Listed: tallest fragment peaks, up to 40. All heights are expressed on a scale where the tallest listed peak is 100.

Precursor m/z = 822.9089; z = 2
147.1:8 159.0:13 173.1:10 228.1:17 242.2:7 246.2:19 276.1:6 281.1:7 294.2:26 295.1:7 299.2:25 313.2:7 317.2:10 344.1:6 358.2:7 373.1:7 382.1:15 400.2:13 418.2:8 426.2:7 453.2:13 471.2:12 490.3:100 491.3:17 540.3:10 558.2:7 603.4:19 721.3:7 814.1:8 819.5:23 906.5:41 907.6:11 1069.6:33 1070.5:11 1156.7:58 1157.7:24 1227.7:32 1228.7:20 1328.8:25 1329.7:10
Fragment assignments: y1 = 147.1, b2 = 159.0, b3-H2O = 228.1, b3 = 246.2, y2-H2O = 276.1, y2 = 294.2, b4-H2O = 299.2, b4 = 317.2, b5-H2O = 400.2, b5 = 418.2, b6-H2O = 471.2, y4 = 490.3, y4+i = 491.3, b7-H2O = 558.2, y5 = 603.4, b8-H2O = 721.3, parent-H2O^2 = 814.1, y7 = 819.5, y8 = 906.5, y8+i = 907.6, y9 = 1069.6, y9+i = 1070.5, y10 = 1156.7, y10+i = 1157.7, y11 = 1227.7, y11+i = 1228.7, y12 = 1328.8, y12+i = 1329.7
Ranking:
1. TGSATASYSSELPVFK [99%]
PTMs: none | Monoisotopic mass: 1643.8043 Da | Precursor mass error: -0.6 ppm | Source protein: SLH domain-containing protein (Ccel_0288, B8I595) | Protein positions: 322-337 | Protein's organism: Ruminiclostridium cellulolyticum | Residues the ladder does not order: T1-G2, S10-E11, P13-V14

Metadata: The peptides come from proteins digested with trypsin. The fragmentation method was HCD, and the measurements were made on LTQ Orbitrap Elite. Fragments were measured at unit resolution, so match them within 0.5 m/z.